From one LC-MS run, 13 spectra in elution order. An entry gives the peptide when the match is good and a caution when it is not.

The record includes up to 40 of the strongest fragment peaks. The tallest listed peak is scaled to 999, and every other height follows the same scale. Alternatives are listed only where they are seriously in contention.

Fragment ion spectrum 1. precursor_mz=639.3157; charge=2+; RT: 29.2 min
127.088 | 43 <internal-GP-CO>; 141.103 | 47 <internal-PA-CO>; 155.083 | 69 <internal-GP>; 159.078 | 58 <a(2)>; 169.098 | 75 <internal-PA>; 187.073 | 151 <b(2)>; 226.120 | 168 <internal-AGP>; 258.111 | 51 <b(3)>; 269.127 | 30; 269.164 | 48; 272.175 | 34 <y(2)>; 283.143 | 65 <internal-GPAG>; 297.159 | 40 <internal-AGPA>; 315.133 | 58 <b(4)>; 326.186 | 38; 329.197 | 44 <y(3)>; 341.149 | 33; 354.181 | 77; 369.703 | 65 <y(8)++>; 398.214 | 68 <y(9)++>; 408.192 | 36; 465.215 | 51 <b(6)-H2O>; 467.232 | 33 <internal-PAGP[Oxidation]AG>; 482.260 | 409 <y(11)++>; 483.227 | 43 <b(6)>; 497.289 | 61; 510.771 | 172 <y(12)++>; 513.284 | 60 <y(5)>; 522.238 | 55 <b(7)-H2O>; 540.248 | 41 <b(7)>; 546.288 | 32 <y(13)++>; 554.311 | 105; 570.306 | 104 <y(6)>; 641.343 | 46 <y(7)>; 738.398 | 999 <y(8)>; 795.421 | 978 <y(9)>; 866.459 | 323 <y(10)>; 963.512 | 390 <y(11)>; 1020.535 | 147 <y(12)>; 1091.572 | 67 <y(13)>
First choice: GEAGPAGPAGP[Oxidation]AGPR, 65%

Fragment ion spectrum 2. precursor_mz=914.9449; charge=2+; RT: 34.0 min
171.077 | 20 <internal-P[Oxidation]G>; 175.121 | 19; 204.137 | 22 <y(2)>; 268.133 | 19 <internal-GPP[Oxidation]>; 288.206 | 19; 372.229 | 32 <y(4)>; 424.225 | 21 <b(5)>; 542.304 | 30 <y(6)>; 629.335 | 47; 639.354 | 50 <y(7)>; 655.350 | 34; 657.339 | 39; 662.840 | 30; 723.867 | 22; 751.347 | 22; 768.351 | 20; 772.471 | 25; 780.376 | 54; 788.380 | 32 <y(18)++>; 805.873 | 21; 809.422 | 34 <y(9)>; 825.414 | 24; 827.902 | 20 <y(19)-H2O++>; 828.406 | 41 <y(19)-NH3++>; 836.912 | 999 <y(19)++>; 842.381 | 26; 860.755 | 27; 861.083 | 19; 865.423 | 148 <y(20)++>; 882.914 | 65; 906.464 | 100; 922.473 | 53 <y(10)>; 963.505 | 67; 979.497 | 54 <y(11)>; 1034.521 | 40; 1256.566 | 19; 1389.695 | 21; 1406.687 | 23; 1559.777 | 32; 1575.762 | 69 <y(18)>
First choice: VGPP[Oxidation]GPSGNAGP[Oxidation]P[Oxidation]GPP[Oxidation]GPAGK, 50%; or VGPP[Oxidation]GPSGNAGPP[Oxidation]GP[Oxidation]P[Oxidation]GPAGK, 20%

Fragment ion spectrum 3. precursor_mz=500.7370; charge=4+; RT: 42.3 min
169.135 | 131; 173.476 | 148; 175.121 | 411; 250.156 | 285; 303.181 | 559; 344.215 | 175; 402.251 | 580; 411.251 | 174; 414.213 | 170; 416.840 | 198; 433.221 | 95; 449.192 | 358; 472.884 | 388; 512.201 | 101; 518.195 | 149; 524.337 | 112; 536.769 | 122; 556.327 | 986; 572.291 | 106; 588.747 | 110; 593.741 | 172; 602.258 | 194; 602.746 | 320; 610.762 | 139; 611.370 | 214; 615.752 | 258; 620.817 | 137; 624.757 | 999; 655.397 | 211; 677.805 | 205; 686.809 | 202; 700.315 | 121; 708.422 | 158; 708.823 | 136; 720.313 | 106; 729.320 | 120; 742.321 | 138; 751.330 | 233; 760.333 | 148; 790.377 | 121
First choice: no confident match

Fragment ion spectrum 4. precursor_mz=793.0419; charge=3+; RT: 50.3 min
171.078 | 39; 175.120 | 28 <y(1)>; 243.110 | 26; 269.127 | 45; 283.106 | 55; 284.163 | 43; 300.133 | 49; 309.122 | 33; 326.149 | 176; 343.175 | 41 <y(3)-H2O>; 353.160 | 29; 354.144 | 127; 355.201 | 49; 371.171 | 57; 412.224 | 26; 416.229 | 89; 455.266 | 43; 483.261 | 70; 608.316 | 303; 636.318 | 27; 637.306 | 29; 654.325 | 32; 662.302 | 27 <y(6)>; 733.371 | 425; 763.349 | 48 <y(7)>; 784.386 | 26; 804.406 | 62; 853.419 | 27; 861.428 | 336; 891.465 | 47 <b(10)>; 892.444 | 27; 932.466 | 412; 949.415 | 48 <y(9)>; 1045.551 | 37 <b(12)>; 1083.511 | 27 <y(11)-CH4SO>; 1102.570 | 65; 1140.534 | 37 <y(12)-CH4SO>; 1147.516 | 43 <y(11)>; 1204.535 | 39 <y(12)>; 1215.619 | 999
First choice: TGPP[Oxidation]GPP[Oxidation]GVVGPQGPTGETGPM[Oxidation]GER, 20%; or TGPP[Oxidation]GPP[Oxidation]GVVGPQGPTGETGP[Oxidation]MGER, 10%

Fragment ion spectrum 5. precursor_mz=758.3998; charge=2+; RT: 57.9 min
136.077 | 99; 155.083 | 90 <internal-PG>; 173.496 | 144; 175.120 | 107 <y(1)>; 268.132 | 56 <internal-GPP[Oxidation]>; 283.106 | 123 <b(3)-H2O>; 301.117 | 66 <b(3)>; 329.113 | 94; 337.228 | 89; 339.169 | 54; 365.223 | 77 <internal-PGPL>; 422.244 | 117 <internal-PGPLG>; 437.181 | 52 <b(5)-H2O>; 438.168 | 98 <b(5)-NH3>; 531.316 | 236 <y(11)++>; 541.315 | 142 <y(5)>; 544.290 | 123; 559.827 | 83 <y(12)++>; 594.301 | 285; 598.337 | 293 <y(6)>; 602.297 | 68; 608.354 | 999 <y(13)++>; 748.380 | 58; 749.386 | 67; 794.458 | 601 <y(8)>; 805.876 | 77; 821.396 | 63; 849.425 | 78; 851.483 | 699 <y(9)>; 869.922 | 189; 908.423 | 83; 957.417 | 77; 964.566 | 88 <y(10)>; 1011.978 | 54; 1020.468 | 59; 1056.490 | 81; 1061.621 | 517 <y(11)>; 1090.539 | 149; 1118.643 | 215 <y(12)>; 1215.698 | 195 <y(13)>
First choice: EGNPGPLGPVGPP[Oxidation]GVR, 70%

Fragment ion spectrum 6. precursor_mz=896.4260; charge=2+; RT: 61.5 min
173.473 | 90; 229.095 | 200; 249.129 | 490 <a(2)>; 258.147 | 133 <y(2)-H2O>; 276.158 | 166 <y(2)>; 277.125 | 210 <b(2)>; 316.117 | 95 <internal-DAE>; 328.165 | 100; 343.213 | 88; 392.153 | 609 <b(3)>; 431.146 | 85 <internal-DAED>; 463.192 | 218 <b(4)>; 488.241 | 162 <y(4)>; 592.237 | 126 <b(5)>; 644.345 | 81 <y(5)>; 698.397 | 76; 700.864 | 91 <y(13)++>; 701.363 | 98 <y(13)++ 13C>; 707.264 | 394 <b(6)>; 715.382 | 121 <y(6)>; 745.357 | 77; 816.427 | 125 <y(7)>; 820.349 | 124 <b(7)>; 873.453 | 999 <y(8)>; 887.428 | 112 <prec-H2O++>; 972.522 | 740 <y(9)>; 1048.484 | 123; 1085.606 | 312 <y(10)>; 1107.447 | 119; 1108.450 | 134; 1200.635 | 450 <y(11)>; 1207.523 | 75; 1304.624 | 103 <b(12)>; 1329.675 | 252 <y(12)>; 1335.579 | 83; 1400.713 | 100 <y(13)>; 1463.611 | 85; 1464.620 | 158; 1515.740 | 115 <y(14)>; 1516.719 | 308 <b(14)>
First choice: M[Dioxidation]LDAEDIVGTARPDEK, 90%

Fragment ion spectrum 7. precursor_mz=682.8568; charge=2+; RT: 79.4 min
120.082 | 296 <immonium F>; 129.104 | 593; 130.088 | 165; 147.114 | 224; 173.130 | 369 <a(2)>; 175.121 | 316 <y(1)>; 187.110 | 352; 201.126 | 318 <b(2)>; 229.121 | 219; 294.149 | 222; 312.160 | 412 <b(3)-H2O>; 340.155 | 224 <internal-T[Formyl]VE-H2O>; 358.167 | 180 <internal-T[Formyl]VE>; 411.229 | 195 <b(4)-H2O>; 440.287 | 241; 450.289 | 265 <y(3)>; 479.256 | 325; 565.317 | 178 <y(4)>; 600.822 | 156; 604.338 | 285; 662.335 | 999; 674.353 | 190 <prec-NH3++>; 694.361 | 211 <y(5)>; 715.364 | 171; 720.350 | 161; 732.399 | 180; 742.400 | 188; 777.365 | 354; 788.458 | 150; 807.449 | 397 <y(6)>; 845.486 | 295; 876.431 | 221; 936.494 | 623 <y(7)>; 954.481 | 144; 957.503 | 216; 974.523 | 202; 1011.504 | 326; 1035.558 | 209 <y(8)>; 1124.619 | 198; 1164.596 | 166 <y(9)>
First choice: IST[Formyl]VELEDFKR, 40%; or [Formyl]-ISTVELEDFKR, 35%; or IS[Formyl]TVELEDFKR, 15%

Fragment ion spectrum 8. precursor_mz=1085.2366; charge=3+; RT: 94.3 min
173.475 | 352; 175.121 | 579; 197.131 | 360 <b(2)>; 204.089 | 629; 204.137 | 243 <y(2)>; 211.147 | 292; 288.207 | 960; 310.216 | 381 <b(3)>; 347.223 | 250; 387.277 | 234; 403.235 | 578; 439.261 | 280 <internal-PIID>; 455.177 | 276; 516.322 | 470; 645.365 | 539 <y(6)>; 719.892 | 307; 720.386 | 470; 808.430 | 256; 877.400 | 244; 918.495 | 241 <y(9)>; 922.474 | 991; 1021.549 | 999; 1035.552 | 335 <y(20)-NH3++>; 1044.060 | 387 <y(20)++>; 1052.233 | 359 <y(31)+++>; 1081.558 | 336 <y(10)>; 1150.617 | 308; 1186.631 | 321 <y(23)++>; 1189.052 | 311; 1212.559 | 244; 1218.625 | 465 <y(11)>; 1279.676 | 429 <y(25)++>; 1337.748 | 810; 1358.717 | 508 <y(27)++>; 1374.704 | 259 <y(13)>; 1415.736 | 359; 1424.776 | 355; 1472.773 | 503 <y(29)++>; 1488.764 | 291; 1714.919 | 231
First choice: VPIIDGTGEATLSQGVLLN[Deamidated]GVHYSSVNDLVGK, 50%; or VPIIDGTGEATLSQ[Deamidated]GVLLNGVHYSSVNDLVGK, 35%

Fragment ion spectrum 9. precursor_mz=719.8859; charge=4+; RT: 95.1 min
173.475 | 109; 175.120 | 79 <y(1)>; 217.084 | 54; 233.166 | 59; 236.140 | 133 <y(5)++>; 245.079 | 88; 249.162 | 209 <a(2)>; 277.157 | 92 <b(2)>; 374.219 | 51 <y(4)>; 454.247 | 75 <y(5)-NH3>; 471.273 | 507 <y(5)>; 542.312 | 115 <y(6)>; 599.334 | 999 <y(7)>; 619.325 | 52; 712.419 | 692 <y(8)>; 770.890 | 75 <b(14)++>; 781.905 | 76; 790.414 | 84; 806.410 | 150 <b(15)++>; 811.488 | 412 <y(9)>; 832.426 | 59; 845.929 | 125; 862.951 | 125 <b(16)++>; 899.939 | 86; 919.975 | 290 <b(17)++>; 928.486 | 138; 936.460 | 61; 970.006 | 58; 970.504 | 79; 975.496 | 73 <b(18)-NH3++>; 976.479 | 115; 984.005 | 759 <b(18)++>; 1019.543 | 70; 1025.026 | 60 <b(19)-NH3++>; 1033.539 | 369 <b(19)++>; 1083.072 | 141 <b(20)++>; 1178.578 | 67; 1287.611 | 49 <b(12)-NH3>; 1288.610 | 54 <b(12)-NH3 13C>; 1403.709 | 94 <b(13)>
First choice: YLNS[Formyl]FSHVGTGIVHAINQVVLGAPAGAR, 35%; or YLNSFS[Formyl]HVGTGIVHAINQVVLGAPAGAR, 35%; or YLNSFSHVGT[Formyl]GIVHAINQVVLGAPAGAR, 5%

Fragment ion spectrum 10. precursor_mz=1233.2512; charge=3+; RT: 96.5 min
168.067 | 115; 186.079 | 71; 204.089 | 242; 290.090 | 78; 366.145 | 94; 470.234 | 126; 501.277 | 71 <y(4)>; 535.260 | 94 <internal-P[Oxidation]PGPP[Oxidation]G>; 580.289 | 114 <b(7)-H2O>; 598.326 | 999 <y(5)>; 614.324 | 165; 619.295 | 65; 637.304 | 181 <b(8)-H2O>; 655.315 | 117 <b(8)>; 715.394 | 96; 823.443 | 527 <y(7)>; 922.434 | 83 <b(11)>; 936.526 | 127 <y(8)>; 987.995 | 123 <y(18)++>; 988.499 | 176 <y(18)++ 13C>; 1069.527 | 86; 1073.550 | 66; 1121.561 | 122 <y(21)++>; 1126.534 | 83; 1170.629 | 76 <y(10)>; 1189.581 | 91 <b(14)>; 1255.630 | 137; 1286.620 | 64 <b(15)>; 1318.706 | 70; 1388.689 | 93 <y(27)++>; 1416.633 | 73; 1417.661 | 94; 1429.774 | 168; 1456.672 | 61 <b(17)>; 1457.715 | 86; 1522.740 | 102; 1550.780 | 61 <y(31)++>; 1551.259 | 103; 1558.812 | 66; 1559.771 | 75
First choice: TGDAGPVGP[Oxidation]PGPP[Oxidation]GPP[Oxidation]GP[Oxidation]PGPPSGGFDFSFLPQPPQEK, 20%; or TGDAGPVGPP[Oxidation]GPPGP[Oxidation]P[Oxidation]GP[Oxidation]PGPPSGGFDFSFLPQPPQEK, 5%; or TGDAGPVGP[Oxidation]PGPPGP[Oxidation]P[Oxidation]GPP[Oxidation]GPPSGGFDFSFLPQPPQEK, 5%

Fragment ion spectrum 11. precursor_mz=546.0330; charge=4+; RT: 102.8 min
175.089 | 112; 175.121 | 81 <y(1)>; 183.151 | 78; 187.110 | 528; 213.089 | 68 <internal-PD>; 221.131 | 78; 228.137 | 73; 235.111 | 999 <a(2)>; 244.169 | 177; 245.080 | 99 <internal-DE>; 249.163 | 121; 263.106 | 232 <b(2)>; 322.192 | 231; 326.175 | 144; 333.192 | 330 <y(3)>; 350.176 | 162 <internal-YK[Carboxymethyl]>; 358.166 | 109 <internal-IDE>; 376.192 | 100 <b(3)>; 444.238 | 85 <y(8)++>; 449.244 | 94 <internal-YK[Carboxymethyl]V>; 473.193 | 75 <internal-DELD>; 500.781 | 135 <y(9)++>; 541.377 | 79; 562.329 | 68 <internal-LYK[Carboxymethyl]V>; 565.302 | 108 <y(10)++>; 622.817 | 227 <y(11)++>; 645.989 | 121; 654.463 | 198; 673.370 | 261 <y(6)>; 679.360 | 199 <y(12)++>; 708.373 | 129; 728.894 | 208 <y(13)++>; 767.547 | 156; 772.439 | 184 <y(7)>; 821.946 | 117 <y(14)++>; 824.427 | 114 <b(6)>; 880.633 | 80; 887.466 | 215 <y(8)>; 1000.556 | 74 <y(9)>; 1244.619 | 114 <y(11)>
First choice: DFLYK[Carboxymethyl]VIDELDVKPDGTR, 75%

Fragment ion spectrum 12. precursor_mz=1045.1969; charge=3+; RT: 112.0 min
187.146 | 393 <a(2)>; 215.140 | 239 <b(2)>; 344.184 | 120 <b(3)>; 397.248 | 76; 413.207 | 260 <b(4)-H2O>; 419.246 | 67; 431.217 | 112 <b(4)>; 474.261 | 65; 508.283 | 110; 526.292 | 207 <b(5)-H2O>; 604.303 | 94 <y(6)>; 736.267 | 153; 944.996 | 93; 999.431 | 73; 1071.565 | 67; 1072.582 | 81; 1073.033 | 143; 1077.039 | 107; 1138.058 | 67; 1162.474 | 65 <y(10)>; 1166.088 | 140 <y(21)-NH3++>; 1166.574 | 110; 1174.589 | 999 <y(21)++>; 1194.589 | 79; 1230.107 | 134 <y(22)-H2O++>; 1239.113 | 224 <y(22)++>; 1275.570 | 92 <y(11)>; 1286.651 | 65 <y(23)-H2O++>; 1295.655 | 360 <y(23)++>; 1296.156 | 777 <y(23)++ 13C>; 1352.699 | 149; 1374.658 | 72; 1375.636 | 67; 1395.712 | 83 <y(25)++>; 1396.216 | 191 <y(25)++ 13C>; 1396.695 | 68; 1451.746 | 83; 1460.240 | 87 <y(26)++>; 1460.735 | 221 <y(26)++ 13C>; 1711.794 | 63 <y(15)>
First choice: TIESILEPVAQQISHLVIM[Dioxidation]HEEGEVDGK, 40%

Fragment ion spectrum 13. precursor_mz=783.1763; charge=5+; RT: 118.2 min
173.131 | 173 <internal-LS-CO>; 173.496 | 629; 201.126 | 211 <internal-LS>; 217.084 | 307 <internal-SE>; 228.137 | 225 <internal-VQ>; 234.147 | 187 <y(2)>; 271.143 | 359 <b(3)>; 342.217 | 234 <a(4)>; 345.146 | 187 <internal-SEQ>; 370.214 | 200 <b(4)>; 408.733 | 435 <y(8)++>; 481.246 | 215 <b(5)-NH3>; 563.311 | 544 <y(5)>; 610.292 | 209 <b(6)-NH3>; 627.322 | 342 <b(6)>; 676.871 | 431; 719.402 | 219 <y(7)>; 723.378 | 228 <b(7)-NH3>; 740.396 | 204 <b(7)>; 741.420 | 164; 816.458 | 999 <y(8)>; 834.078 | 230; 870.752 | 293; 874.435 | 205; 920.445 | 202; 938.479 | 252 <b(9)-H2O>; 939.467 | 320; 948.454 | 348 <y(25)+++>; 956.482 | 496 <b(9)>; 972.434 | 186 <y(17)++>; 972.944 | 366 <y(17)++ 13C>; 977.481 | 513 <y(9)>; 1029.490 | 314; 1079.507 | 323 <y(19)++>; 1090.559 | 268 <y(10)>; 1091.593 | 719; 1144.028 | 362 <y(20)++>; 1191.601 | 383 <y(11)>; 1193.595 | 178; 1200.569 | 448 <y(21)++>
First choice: VGNVQELSELSEQVLETLHDAM[Dioxidation]HETLC[Carboxymethyl]PGVTDISK, 35%

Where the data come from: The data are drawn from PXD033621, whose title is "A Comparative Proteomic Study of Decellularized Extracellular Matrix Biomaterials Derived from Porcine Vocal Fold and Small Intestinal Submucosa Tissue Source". The biological source of the sample is Sus scrofa. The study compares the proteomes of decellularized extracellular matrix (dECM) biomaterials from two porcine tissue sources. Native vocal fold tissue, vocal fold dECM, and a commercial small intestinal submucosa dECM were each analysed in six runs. The digestion used trypsin. Analysis was carried out on Orbitrap Fusion.